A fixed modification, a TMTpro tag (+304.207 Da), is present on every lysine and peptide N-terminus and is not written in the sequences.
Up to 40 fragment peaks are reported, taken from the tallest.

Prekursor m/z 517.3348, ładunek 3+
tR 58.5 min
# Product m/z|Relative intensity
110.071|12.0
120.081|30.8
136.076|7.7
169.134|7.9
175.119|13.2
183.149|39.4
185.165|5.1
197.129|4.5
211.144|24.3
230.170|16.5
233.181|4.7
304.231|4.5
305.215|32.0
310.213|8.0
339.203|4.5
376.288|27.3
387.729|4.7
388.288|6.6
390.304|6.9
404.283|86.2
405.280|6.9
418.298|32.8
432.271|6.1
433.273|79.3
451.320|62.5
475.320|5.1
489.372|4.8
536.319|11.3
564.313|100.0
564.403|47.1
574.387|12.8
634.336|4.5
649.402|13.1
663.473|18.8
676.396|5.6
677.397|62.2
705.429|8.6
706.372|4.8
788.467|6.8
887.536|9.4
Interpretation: QMLPIVLK, almost certain
Molecular formula: C60[13C]14H130N12[15N]4O16S; Monoisotopic mass: 1548.9923 Da; Precursor mass error: -6.2 ppm; Observed mass: 1548.983 Da
Peak assignments: y1 (451.32) | y2 (564.40) | y3 (663.47) | b1 (433.27) | b2 (564.31) | b3 (677.40) | b5 (887.54) | a1 (405.28) | a2 (536.32) | a3 (649.40) | LP-CO internal (183.15) | LP internal (211.14) | PIV internal (310.21) | intact tag (305.22)

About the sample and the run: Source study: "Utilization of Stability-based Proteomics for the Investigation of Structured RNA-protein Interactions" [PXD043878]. Sampled organism(s): Homo sapiens. Sample details: strain: LNCaP; material: nuclear lysate. Digested with trypsin. Fragment spectra were generated by HCD and measured on Orbitrap Exploris 480.